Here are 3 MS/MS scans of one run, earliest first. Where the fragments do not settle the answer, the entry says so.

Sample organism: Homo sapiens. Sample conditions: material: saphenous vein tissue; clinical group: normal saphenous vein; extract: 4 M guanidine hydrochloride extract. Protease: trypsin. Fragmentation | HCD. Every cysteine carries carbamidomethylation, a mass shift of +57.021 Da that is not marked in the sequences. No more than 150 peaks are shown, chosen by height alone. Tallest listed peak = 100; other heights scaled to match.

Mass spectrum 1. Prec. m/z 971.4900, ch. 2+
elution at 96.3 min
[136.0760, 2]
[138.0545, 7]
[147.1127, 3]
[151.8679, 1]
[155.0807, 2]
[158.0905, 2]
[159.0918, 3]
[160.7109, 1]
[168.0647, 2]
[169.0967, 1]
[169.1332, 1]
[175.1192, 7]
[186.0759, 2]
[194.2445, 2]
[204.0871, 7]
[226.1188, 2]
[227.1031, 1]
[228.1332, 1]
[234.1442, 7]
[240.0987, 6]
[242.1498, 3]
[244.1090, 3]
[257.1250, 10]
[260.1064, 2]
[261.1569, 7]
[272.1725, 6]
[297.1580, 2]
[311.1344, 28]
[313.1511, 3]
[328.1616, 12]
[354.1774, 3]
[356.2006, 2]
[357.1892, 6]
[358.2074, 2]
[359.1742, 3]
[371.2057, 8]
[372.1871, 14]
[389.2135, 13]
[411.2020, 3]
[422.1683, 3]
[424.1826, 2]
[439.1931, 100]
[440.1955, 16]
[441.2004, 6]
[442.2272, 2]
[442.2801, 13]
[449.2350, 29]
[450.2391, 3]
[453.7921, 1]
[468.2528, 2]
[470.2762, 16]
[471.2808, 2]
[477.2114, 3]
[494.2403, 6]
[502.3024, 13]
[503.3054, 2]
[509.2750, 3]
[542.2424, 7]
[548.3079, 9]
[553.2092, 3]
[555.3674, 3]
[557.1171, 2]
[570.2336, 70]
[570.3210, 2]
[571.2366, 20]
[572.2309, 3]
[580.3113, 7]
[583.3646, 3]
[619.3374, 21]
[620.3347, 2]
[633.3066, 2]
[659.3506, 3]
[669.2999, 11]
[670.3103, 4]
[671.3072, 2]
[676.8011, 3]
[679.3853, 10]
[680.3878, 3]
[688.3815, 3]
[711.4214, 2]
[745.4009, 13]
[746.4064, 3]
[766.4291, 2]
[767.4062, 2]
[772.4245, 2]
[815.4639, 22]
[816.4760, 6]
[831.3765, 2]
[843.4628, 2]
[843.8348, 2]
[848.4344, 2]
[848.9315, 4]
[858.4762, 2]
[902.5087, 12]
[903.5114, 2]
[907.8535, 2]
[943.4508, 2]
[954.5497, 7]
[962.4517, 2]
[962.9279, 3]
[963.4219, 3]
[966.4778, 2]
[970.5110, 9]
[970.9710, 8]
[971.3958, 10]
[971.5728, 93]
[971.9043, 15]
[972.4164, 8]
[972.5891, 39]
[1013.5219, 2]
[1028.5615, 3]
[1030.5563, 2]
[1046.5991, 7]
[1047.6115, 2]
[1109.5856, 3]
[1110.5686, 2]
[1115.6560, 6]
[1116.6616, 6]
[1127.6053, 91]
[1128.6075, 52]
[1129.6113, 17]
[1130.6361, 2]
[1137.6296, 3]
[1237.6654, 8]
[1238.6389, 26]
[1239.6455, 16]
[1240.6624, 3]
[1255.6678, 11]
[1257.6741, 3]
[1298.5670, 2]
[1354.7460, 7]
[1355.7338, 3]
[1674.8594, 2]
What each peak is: 147.1127 is y1+, 234.1442 is y2+, 449.2350 is y4+, 548.3079 is y5+, 619.3374 is y6+, 815.4639 is y8+, 902.5087 is y9+, 1030.5563 is y10+, 1127.6053 is y11+, 1255.6678 is y12+, 1354.7460 is y13+, 1013.5219 is y10-NH3+, 1109.5856 is y11-H2O+, 1110.5686 is y11-NH3+, 1237.6654 is y12-H2O+, 1238.6389 is y12-NH3+, 311.1344 is b3-H2O+, 439.1931 is b4-H2O+, 570.2336 is b5-H2O+, 669.2999 is b6-H2O+, 226.1188 is internal QP, 228.1332 is internal VQ, 257.1250 is internal QQ, 260.1064 is internal QM, 313.1511 is internal PQS, 328.1616 is internal AQQ, 354.1774 is internal QPQ, 359.1742 is internal QMV, 509.2750 is internal PQSPV, 580.3113 is internal PQSPVA, 440.1955 is b4-H2O+ iso1, 441.2004 is b4-H2O+ iso2, 450.2391 is y4+ iso1, 571.2366 is b5-H2O+ iso1, 903.5114 is y9+ iso1, 1128.6075 is y11+ iso1, 1129.6113 is y11+ iso2, 1239.6455 is y12-NH3+ iso1
Best candidate: Q[Deamidated]AQQMVQPQSPVAVSQSK - 60%; or QAQQ[Deamidated]MVQPQSPVAVSQSK - 35%
The fragments leave the site open.

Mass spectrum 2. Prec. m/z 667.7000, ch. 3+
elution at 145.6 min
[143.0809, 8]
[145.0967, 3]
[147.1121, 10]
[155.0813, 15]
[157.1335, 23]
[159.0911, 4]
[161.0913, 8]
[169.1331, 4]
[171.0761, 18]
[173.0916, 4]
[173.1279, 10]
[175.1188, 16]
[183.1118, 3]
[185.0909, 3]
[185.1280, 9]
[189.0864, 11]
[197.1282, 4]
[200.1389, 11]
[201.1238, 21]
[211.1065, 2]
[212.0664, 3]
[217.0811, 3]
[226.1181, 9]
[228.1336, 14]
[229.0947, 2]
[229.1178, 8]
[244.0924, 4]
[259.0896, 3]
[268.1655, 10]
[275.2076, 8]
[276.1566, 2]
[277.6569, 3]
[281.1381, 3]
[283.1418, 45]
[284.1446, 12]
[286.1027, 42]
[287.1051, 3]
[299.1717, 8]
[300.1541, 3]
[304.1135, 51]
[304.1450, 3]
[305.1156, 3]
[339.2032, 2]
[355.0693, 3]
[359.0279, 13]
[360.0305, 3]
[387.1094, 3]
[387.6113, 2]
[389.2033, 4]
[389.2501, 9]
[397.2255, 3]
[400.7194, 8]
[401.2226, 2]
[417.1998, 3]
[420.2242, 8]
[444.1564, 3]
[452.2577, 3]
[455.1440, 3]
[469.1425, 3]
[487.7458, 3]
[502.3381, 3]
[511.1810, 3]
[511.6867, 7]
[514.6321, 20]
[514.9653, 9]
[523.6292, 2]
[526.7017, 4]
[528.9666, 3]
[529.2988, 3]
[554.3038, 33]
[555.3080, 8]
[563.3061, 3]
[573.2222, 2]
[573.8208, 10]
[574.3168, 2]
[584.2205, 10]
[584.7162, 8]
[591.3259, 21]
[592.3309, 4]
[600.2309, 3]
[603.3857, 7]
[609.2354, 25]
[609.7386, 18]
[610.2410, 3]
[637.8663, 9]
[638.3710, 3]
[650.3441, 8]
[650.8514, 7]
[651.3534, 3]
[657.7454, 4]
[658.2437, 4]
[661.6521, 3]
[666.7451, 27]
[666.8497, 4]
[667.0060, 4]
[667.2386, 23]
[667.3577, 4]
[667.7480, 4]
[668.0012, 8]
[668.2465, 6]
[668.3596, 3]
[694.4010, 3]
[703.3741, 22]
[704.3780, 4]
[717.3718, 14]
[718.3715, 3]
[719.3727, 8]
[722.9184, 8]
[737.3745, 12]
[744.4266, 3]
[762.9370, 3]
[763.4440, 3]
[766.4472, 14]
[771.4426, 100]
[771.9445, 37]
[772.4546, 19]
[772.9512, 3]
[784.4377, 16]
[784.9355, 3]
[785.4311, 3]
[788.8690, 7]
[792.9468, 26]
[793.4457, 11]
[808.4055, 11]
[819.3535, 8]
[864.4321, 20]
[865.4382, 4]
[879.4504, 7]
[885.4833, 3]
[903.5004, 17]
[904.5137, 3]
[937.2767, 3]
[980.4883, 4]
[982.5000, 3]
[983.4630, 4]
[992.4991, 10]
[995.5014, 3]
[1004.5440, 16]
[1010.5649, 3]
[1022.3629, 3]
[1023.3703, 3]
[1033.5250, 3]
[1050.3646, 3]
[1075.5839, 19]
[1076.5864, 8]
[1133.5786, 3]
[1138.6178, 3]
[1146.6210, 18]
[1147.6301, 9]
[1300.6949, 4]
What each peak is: 175.1188 is y1+, 389.2501 is y3+, 502.3381 is y4+, 603.3857 is y5+, 766.4472 is y6+, 903.5004 is y7+, 452.2577 is y7++, 1004.5440 is y8+, 1075.5839 is y9+, 1146.6210 is y10+, 573.8208 is y10++, 637.8663 is y11++, 694.4010 is y12++, 722.9184 is y13++, 771.4426 is y14++, 885.4833 is y16++, 529.2988 is y9-H2O++, 762.9370 is y14-NH3++, 980.4883 is b10-NH3+, 268.1655 is internal LPG, 638.3710 is y11++ iso1, 763.4440 is y14-NH3++ iso1, 771.9445 is y14++ iso1, 1076.5864 is y9+ iso1, 1147.6301 is y10+ iso1
Best candidate: [Carbamyl]-STDLPGLKAATHYTITIR - 70%; or STDLPGLK[Carbamyl]AATHYTITIR - 30%
The fragments leave the site open.

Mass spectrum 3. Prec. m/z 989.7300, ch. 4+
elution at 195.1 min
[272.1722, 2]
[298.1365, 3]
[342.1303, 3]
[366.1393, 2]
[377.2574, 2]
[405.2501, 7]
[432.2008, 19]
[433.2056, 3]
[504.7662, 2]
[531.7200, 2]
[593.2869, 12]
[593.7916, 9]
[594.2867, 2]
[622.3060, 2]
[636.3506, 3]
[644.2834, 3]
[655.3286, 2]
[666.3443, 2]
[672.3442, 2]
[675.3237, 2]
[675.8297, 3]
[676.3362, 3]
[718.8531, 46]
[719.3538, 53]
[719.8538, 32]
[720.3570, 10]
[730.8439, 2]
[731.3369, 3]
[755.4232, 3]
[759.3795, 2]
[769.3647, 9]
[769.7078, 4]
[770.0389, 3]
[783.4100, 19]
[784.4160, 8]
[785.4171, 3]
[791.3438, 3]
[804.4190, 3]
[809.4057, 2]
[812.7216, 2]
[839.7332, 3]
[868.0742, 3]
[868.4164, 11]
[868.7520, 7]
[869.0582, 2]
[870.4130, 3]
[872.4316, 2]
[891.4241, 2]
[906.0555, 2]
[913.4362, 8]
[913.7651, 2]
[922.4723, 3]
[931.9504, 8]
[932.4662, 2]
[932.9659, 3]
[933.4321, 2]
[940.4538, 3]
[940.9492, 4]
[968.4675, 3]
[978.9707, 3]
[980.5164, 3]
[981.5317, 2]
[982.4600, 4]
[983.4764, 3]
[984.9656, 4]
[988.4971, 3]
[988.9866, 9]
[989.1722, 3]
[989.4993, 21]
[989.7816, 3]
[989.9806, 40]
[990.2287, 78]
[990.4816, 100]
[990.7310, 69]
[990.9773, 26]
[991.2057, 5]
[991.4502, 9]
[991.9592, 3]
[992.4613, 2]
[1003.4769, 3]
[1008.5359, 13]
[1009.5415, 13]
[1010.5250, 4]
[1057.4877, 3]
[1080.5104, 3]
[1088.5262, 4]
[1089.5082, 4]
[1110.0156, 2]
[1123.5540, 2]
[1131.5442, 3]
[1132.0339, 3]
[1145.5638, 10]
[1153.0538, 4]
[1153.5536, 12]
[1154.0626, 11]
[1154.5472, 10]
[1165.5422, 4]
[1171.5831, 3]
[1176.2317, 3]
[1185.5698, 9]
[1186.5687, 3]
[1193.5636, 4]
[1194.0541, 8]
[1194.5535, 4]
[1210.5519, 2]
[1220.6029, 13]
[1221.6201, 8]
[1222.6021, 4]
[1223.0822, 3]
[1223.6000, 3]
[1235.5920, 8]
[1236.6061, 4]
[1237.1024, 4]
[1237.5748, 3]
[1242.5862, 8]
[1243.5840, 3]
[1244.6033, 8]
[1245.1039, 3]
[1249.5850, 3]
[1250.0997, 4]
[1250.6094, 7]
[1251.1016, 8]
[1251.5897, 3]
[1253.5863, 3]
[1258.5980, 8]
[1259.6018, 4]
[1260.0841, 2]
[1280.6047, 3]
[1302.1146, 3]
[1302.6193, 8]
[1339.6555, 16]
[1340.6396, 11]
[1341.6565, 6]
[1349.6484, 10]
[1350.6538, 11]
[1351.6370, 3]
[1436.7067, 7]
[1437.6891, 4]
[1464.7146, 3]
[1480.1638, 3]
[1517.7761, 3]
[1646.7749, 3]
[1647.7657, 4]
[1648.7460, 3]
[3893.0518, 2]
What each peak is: 272.1722 is y2+, 432.2008 is y3+, 644.2834 is y5+, 791.3438 is y6+, 991.4502 is y8+, 1088.5262 is y9+, 1185.5698 is y10+, 593.2869 is y10++, 1242.5862 is y11+, 1339.6555 is y12+, 1436.7067 is y13+, 718.8531 is y13++, 872.4316 is y16++, 809.4057 is b7-NH3+, 1131.5442 is b10-NH3+, 1517.7761 is b29-H2O++, 298.1365 is internal EPA, 342.1303 is internal PDE, 405.2501 is internal LPPP, 433.2056 is internal TPSF, 593.7916 is y10++ iso1, 719.3538 is y13++ iso1, 719.8538 is y13++ iso2, 720.3570 is y13++ iso3, 992.4613 is y8+ iso1, 1186.5687 is y10+ iso1, 1243.5840 is y11+ iso1
Best candidate: [Carbamyl]-PRPTPSFPQPDEPAEPTDLPPPLPPGPPSIFPDCPR - 90%